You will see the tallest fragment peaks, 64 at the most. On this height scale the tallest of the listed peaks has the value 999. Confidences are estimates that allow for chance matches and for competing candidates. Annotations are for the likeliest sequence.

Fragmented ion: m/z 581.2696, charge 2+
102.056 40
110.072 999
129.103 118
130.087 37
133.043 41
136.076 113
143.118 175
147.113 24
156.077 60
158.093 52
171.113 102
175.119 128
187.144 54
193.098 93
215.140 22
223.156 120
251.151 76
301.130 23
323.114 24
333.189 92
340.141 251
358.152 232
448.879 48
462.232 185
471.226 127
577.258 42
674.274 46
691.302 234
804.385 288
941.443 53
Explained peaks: 175.12 = y1 +R; 333.19 = y3 +GT; 462.23 = y4 +E; 577.26 = y5 +D; 691.30 = y6 +N; 804.39 = y7 +L; 941.44 = y8 +H; 358.15 = b3 +GYH; 158.09 = y1-NH3; 674.27 = y6-NH3; 340.14 = b3-H2O; 193.10 = a2; 223.16 = HL-CO internal; 251.15 = HL internal; 301.13 = YH internal; 102.06 = E immonium; 110.07 = H immonium; 136.08 = Y immonium
Possible sequences:
* GYHLNDEGTR (secure)
Mods: none
Monoisotopic mass: 1160.5210 Da
Mass error: +3.1 ppm
Matched intensity: 79%
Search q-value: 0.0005
Precursor neutral mass: 1160.525 Da

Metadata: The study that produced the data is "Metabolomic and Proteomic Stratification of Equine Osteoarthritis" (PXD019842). Origin (species): Equus caballus. Recorded for this sample: material: synovial fluid; extract: native (no depletion). The sample was digested using trypsin. Source instrument: Q Exactive.